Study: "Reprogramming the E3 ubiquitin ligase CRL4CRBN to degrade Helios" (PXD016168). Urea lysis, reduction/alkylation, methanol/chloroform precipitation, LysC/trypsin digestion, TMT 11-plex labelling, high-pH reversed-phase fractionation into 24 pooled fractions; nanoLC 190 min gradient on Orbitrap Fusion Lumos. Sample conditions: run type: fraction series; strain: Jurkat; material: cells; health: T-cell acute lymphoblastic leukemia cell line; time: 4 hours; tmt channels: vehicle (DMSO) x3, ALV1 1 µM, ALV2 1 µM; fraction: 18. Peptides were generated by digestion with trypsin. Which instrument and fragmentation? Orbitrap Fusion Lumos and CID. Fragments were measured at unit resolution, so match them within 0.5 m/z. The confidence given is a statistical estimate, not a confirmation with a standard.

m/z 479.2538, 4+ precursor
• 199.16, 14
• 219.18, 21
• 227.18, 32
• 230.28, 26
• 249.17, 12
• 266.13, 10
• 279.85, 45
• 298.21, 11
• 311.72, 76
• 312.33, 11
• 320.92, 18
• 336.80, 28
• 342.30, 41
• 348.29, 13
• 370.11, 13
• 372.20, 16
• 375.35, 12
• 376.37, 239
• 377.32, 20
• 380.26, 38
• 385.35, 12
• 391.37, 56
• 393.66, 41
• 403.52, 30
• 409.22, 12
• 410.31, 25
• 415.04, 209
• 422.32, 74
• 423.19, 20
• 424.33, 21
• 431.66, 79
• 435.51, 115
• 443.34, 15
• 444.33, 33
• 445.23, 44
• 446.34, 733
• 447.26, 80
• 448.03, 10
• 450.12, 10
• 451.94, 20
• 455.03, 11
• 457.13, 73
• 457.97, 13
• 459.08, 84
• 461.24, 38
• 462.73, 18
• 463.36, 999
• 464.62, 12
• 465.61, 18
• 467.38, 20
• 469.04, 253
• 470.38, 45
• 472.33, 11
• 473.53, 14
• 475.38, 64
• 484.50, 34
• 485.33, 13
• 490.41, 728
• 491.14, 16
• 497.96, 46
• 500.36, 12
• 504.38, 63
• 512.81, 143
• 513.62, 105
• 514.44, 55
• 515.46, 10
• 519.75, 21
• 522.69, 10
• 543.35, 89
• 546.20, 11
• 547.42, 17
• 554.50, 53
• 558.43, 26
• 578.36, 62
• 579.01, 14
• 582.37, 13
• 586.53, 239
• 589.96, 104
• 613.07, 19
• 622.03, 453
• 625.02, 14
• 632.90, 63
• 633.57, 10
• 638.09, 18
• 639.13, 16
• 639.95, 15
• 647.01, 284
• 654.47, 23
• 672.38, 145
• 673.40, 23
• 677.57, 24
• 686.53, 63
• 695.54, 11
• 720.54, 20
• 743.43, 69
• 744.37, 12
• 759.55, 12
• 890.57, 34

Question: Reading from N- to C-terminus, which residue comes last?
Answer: Lysine (K)

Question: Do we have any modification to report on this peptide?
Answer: Yep: a TMT 6/10/11-plex tag on the N-terminus, oxidation on M10 and a TMT 6/10/11-plex tag on K12.

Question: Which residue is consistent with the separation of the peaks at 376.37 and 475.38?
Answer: Gap: 99.01 | Match: valine (V) | Residue mass: 99.07

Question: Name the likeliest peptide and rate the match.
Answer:
* [TMT6plex]-TDPEAFHQHM[Oxidation]VK[TMT6plex] (prob. 99%)

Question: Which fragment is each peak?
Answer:
376.37,y1
377.32,y1 iso1
415.04,y8+++
444.33,y5++
475.38,y2
490.41,y10+++
512.81,y6++
543.35,b3
586.53,y7++
622.03,y8++
647.01,b9++
654.47,b4-H2O
672.38,b4
673.40,b4 iso1
686.53,y9++
720.54,b10++
743.43,b5
744.37,b5 iso1
890.57,b6

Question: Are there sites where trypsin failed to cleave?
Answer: None.

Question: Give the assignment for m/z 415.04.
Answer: Ion: y8+++. m/z: 415.04. Corresponds to the last 8 residues (AFHQHMVK), charge 3+.

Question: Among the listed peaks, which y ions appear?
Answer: y1, y2, y5, y6, y7, y8, y9 and y10.

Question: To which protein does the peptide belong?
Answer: NBAS subunit of NRZ tethering complex (NBAS, A2RRP1), residues 1734 to 1745.